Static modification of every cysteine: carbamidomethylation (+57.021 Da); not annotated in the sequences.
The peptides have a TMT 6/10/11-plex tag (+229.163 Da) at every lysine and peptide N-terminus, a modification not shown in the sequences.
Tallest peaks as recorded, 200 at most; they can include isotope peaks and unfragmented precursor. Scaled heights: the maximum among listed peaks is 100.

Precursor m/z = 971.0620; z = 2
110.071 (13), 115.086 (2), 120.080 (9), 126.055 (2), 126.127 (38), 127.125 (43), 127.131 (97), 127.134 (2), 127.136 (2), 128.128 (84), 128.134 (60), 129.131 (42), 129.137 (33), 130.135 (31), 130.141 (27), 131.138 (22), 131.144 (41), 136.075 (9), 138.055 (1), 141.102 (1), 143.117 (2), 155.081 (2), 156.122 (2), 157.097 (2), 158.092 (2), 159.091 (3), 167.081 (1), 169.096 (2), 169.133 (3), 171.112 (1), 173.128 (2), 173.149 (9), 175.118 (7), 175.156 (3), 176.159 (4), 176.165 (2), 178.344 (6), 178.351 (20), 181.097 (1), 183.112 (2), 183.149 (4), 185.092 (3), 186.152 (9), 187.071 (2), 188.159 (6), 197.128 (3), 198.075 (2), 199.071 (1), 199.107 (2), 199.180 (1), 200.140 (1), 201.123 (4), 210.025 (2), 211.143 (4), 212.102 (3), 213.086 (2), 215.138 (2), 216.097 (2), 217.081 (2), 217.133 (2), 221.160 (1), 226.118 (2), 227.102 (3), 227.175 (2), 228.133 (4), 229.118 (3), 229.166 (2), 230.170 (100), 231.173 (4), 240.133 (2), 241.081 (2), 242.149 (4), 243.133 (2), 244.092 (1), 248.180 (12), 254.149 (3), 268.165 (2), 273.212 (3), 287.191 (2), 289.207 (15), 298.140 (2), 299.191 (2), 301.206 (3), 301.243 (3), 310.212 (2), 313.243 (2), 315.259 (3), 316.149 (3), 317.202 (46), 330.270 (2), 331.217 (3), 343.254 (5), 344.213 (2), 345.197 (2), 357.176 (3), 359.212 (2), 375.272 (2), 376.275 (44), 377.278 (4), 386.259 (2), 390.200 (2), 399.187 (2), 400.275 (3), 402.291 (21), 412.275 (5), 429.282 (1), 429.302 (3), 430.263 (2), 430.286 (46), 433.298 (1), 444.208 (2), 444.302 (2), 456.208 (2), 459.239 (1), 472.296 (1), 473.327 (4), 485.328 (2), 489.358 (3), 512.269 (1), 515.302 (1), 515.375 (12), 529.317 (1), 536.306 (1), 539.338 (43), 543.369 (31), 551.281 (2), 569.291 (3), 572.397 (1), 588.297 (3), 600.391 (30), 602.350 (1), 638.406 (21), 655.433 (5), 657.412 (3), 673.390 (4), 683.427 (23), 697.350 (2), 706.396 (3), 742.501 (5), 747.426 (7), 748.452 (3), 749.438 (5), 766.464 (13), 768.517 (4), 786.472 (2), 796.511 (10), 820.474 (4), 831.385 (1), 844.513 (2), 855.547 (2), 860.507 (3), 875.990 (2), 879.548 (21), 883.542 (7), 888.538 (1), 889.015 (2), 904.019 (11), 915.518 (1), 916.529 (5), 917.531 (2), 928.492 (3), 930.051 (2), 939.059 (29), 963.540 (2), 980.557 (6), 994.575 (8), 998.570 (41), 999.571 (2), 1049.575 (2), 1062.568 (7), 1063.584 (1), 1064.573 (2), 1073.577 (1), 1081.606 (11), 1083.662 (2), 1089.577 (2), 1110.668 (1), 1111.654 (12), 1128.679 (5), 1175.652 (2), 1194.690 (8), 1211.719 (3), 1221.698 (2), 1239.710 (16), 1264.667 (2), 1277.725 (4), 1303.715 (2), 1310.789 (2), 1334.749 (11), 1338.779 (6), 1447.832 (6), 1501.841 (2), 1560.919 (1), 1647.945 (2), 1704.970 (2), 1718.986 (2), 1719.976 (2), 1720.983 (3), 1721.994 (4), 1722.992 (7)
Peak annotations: 126.13 reporter | 127.13 reporter | 127.13 reporter | 127.13 reporter | 127.14 reporter | 128.13 reporter | 128.13 reporter | 129.13 reporter | 129.14 reporter | 130.14 reporter | 130.14 reporter | 131.14 reporter | 131.14 reporter | 136.08 immonium Y | 143.12 int. LG-CO | 171.11 int. LG | 173.13 int. LS-CO | 183.11 int. LS-H2O | 199.18 int. LL-CO | 200.14 int. QV-CO | 201.12 int. LS | 227.18 int. LL | 228.13 int. QV | 229.12 int. DL | 230.17 cleaved tag | 231.17 cleaved tag 13C | 242.15 int. LQ | 289.21 a1 | 298.14 int. LSD-H2O | 316.15 int. LSD | 317.20 b1 | 357.18 int. DLQ | 376.28 y1 | 377.28 y1 13C | 402.29 a2 | 412.28 b2-H2O | 430.29 b2 | 444.21 int. SDLQ | 515.38 a3 | 539.34 y2 | 543.37 b3 | 572.40 a4 | 600.39 b4 | 638.41 y3 | 683.43 b5-CH4SO | 747.43 b5 | 748.45 y4-H2O | 749.44 y4-NH3 | 766.46 y4 | 796.51 b6-CH4SO | 860.51 b6 | 879.55 y5 | 883.54 b7-CH4SO | 939.06 precursor-CH4SO++ | 994.58 y6 | 998.57 b8-CH4SO | 999.57 b8-CH4SO 13C | 1062.57 b8 | 1064.57 y7-NH3 | 1081.61 y7 | 1111.65 b9-CH4SO | 1175.65 b9 | 1194.69 y8 | 1239.71 b10-CH4SO | 1277.73 y9-CH4SO | 1303.72 b10 | 1334.75 y10-CH4SO | 1338.78 b11-CH4SO | 1447.83 y11-CH4SO | 1501.84 b12-CH4SO | 1560.92 y12-CH4SO
Candidate peptides:
1. SLLGM(+15.99)LSDLQVYK 99%
Modified residues: oxidation on M5 | Explained intensity: 76% | Bonds covered: 12 of 12 | Protein: Cullin-4A (CUL4A, Q13619) | Species: Homo sapiens | Stretches of unproven order: none

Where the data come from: Species listed for the study: Homo sapiens and Mus musculus. Sample conditions: material: patient-derived xenograft tumor; clinical group: ER-positive breast cancer; fraction: 04. Digestion: trypsin. Fragmentation was carried out by HCD, with LTQ Orbitrap as the instrument.